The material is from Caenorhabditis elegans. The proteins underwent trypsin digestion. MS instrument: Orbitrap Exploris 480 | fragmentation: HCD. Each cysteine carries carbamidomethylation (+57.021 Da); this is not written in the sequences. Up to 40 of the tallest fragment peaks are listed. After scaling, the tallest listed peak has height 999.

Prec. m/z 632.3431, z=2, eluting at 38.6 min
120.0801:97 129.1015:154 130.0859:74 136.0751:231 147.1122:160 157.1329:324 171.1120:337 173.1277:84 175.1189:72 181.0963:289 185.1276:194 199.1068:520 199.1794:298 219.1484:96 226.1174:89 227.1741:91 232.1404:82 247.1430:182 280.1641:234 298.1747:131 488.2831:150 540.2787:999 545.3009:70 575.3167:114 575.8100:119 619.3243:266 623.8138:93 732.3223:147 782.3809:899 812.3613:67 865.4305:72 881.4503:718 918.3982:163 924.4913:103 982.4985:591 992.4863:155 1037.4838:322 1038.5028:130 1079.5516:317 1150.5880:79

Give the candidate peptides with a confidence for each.
LAPTVYMNNLK (99%)

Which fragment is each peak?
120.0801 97 none
129.1015 154 y1-H2O+
130.0859 74 y1-NH3+
136.0751 231 immonium Y
147.1122 160 y1+
157.1329 324 a2+
171.1120 337 internal PT-CO
173.1277 84 none
175.1189 72 none
181.0963 289 internal PT-H2O
185.1276 194 b2+
199.1068 520 internal PT
199.1794 298 none
219.1484 96 none
226.1174 89 none
227.1741 91 none
232.1404 82 none
247.1430 182 none
280.1641 234 internal PTV-H2O
298.1747 131 internal PTV
488.2831 150 y4+
540.2787 999 y9++
545.3009 70 none
575.3167 114 none
575.8100 119 none
619.3243 266 y5+
623.8138 93 none
732.3223 147 none
782.3809 899 y6+
812.3613 67 none
865.4305 72 none
881.4503 718 y7+
918.3982 163 none
924.4913 103 none
982.4985 591 y8+
992.4863 155 none
1037.4838 322 none
1038.5028 130 none
1079.5516 317 y9+
1150.5880 79 y10+

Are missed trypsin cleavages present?
Zero.

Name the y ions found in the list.
y1, y4, y5, y6, y7, y8, y9 and y10.

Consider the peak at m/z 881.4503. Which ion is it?
That's y7+ at m/z 881.4503, in other words the last 7 residues (VYMNNLK), charge 1+.